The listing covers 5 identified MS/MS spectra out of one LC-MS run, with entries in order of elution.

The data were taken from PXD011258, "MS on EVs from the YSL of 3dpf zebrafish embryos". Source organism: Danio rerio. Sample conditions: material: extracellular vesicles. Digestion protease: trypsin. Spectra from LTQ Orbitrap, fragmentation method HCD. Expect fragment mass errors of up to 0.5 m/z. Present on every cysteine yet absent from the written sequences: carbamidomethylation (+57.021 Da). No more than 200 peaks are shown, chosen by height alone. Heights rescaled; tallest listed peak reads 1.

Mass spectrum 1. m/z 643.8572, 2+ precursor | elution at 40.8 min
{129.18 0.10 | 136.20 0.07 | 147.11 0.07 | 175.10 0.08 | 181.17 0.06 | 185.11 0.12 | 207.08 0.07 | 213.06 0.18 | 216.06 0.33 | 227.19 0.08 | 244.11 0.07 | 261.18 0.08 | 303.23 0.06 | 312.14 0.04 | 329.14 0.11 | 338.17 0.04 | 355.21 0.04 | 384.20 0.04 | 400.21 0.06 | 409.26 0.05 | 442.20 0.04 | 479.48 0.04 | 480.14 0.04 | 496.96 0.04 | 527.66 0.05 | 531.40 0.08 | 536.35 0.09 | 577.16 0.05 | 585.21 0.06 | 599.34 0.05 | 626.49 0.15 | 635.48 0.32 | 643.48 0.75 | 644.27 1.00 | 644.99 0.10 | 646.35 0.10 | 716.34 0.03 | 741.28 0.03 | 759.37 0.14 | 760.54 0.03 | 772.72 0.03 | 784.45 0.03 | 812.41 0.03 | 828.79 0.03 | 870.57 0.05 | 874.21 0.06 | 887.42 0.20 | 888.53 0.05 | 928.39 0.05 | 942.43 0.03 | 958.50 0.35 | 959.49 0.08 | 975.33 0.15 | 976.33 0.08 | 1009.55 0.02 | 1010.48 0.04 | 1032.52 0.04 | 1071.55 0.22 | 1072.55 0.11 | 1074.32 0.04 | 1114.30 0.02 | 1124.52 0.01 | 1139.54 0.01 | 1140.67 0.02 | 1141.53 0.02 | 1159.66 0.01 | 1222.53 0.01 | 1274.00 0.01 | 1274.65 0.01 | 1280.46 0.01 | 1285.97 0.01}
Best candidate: SQLAQLDEVKR
Estimated confidence: 99%
Precursor error: +0.6 ppm; Intensity explained: 32%; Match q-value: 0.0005
Ions assigned: y1 (175.10), b2 (216.06), y2 (303.23), b3-NH3 (312.14), b3 (329.14), y3-H2O (384.20), b4 (400.21), y4 (531.40), y9 2+ (536.35), y5 (646.35), y6 (759.37), y6 13C (760.54), y7 (887.42), y7 13C (888.53), y8 (958.50), y8 13C (959.49), y9 (1071.55), y9 13C (1072.55)

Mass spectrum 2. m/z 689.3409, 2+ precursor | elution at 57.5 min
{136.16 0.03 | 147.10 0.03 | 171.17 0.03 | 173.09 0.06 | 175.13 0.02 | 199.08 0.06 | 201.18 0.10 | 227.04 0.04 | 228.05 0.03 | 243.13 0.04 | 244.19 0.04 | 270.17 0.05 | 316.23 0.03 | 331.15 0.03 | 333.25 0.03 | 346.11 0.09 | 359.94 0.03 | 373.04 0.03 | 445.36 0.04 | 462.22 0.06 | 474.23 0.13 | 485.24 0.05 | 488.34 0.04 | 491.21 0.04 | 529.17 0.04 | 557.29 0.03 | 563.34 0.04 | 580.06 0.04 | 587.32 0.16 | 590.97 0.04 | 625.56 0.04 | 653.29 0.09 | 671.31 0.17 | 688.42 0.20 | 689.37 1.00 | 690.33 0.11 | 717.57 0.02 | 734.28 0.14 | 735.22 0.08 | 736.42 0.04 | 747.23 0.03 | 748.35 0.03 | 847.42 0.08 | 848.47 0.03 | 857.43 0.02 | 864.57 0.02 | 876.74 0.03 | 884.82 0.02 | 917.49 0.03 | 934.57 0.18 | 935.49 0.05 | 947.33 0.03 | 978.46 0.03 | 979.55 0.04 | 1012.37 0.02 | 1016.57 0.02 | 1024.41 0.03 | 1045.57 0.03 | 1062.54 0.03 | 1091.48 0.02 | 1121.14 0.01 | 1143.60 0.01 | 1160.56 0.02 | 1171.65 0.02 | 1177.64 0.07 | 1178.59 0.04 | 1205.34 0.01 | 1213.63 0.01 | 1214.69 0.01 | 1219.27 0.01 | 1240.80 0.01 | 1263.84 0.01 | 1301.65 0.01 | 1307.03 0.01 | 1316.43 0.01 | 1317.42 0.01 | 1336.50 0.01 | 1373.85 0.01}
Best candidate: AEDQSLFLQGNR
Estimated confidence: 99%
Precursor error: -0.9 ppm; Intensity explained: 32%; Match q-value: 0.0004
Ions assigned: a2 (173.09), y1 (175.13), b2 (201.18), b3 (316.23), y3 (346.11), y4 (474.23), y5 (587.32), y6 (734.28), y6 13C (735.22), y7 (847.42), y7 13C (848.47), y8-NH3 (917.49), y8 (934.57), y8 13C (935.49), y9-NH3 (1045.57), y9 (1062.54), y10-NH3 (1160.56), y10 (1177.64), y10 13C (1178.59)

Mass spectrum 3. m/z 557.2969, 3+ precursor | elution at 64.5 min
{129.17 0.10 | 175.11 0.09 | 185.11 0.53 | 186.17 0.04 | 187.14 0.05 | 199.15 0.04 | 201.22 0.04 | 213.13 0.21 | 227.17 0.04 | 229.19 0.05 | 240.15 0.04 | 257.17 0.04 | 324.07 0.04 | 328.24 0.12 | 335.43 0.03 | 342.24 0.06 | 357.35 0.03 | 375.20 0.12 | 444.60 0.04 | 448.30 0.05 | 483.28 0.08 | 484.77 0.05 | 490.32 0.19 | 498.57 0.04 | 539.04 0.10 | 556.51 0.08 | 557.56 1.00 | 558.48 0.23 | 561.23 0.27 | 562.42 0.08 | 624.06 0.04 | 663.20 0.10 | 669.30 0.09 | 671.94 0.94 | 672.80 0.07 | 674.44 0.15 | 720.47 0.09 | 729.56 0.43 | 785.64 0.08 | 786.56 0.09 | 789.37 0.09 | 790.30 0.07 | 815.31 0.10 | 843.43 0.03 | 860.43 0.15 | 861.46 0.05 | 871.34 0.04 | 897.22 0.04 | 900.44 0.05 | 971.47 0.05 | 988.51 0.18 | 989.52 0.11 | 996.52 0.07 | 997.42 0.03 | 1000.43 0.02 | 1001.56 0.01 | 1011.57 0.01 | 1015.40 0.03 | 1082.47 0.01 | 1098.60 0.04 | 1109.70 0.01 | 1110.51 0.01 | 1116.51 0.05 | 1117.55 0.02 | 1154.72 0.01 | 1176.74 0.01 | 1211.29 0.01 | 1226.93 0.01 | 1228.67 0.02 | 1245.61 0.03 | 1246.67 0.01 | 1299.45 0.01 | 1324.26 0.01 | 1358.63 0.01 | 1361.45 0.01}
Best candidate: VLDPEKQADLADSLR
Estimated confidence: 99%
Precursor error: +0.4 ppm; Intensity explained: 56%; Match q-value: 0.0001
Ions assigned: y1 (175.11), a2 (185.11), b2 (213.13), b3 (328.24), y3 (375.20), y4 (490.32), y5 (561.23), y5 13C (562.42), y12 2+ (671.94), y6 (674.44), y13-H2O 2+ (720.47), y13 2+ (729.56), y7 (789.37), y8-NH3 (843.43), y8 (860.43), y8 13C (861.46), y9-NH3 (971.47), y9 (988.51), y9 13C (989.52), b9 (996.52), b9 13C (997.42), y10-H2O (1098.60), y10 (1116.51), y10 13C (1117.55), y11 (1245.61), y11 13C (1246.67)

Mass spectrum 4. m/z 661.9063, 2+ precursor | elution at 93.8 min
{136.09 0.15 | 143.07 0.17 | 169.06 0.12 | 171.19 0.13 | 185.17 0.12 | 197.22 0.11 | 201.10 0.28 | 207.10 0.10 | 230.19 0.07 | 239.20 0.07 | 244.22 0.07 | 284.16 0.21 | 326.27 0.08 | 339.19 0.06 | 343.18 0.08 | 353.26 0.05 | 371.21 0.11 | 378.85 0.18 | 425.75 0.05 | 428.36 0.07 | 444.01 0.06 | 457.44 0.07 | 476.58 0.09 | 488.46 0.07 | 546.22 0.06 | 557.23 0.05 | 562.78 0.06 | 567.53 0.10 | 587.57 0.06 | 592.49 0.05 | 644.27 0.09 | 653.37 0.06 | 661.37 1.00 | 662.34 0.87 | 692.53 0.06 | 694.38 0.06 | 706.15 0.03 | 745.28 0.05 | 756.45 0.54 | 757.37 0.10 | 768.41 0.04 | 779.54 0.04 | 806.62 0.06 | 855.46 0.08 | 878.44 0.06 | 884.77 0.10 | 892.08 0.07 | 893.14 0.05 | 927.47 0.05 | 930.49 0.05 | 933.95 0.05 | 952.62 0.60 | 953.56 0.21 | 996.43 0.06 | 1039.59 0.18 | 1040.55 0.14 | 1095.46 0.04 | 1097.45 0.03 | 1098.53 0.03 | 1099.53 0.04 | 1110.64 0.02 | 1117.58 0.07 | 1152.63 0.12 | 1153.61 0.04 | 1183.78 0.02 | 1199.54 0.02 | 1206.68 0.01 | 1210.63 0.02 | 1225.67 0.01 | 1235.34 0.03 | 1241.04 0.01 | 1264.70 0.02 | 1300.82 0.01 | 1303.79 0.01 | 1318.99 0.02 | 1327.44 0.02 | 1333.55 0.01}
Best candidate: GILSPVPAVSAAIK
Estimated confidence: 90%
Precursor error: +0.8 ppm; Intensity explained: 37%; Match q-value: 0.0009
Ions assigned: a2 (143.07), b2 (171.19), b3 (284.16), a4 (343.18), b4-H2O (353.26), b4 (371.21), y8 2+ (378.85), y9 2+ (428.36), y8 (756.45), y8 13C (757.37), y9 (855.46), y10 (952.62), y10 13C (953.56), y11 (1039.59), y11 13C (1040.55), y12 (1152.63), y12 13C (1153.61)

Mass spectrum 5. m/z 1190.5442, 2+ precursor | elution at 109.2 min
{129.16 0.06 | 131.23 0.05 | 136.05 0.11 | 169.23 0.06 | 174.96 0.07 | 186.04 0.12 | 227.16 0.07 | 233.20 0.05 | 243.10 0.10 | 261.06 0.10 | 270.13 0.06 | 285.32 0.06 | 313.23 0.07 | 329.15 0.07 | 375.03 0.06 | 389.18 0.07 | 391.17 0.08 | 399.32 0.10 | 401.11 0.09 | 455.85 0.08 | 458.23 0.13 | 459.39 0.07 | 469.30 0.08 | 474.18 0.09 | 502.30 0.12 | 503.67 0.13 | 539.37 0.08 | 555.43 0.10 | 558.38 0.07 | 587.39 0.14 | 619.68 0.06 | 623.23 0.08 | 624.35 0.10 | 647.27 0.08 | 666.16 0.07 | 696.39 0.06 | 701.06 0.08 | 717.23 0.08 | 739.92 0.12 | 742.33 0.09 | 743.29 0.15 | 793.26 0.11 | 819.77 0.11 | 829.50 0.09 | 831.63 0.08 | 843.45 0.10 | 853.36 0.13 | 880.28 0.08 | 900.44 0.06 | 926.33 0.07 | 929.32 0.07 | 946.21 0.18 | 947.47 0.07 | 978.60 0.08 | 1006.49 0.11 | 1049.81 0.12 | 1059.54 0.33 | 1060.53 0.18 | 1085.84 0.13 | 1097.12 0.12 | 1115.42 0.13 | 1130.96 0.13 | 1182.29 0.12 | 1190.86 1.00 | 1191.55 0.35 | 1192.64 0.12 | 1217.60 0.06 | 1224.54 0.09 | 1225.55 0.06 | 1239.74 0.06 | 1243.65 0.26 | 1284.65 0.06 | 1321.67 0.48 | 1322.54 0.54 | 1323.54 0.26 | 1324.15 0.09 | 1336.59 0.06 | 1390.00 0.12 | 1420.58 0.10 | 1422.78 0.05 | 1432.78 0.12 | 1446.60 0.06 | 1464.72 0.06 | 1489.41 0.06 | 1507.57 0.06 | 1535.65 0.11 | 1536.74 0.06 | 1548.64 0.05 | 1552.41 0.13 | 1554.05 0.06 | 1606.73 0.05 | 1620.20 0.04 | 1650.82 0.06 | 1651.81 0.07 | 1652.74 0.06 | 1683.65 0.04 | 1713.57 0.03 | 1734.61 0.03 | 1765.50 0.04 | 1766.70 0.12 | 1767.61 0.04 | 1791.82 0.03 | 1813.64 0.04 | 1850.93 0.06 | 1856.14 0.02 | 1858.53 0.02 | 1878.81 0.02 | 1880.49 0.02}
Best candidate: KMEIIDDDVPSMYTFGFTDR
Estimated confidence: 99%
Precursor error: -1.0 ppm; Intensity explained: 25%; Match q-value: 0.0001
Ions assigned: immonium Y (136.05), y1 (174.96), b2-NH3 (243.10), b3 (389.18), y3 (391.17), a4 (474.18), b4 (502.30), a5 (587.39), y6 (742.33), y7 (843.45), y8 (1006.49), b9 (1059.54), b9 13C (1060.53), y10 (1224.54), b11 (1243.65), y11 (1321.67), y12 (1420.58), y13 (1535.65), y13 13C (1536.74), y14 (1650.82), y14 13C (1651.81), y16 (1878.81)